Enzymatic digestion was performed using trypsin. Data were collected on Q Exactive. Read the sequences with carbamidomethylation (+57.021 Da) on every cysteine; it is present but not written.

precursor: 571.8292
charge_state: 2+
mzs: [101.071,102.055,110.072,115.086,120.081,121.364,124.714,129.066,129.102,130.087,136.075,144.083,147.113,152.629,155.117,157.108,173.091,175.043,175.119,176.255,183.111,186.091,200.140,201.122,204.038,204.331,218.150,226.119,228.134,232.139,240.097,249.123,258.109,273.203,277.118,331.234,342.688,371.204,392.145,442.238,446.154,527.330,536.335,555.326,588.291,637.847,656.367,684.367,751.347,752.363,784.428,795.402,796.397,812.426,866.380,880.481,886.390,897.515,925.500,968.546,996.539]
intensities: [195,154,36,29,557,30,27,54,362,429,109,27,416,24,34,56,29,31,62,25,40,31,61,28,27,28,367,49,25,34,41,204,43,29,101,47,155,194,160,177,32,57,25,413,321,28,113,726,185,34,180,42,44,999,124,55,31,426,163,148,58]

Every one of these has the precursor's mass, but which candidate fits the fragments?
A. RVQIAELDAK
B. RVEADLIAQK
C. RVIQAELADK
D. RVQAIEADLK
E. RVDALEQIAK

Option E, RVDALEQIAK. Matched b and y ions by option: 4 for A, 4 for B, 2 for C, 3 for D and 10 for E.

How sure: firm, 99%
Marked peaks:
| m/z | ion |
|---|---|
| 101.071 | imm Q |
| 102.055 | imm E |
| 129.102 | y1-H2O |
| 130.087 | y1-NH3 |
| 147.113 | y1 |
| 200.140 | y2-H2O |
| 201.122 | y2-NH3 |
| 218.150 | y2 |
| 240.097 | int. EQ-H2O |
| 258.109 | int. EQ |
| 331.234 | y3 |
| 342.688 | b6^2 |
| 371.204 | b3 |
| 442.238 | b4 |
| 527.330 | a5 |
| 555.326 | b5 |
| 684.367 | b6 |
| 784.428 | a7 |
| 795.402 | b7-NH3 |
| 812.426 | b7 |
| 968.546 | y9-H2O |
| 996.539 | b9 |